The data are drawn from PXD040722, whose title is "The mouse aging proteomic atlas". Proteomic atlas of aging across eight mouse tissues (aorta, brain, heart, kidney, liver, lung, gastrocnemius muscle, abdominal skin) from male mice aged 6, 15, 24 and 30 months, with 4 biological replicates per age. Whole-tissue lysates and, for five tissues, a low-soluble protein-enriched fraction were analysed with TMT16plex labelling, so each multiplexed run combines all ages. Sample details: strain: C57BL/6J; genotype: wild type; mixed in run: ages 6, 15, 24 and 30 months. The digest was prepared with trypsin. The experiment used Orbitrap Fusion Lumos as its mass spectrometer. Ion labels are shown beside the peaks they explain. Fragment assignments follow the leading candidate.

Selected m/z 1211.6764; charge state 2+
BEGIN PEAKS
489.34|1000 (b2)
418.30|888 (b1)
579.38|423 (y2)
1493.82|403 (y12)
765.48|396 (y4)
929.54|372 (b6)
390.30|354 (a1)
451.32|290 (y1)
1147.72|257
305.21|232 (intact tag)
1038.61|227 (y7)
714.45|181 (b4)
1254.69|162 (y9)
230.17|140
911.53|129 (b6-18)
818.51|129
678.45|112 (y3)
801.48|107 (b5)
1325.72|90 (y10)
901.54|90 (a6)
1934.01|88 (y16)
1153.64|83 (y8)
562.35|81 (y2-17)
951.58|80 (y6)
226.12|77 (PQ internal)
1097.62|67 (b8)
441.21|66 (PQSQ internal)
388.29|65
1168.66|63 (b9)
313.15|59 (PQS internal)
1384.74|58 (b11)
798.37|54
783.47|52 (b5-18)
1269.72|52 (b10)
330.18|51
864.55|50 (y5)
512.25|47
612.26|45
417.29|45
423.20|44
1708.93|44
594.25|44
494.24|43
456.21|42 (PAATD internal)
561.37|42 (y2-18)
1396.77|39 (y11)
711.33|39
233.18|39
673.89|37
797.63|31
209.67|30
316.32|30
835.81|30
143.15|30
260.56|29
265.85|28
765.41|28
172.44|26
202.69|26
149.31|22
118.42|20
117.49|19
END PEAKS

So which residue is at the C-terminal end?
Residue: lysine (K).

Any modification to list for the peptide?
Yes. To report: a TMTpro tag on the N-terminus and a TMTpro tag on K18.

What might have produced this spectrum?
[TMTpro]-IAPQSQPAATDSSVSVQK[TMTpro]
Chance of being right: 99%

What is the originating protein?
Carnitine O-palmitoyltransferase 2, mitochondrial (Cpt2, P52825), residues 397 to 414.

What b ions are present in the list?
b1, b2, b4, b5, b6, b8, b9, b10 and b11.

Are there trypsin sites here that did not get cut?
Count: 0.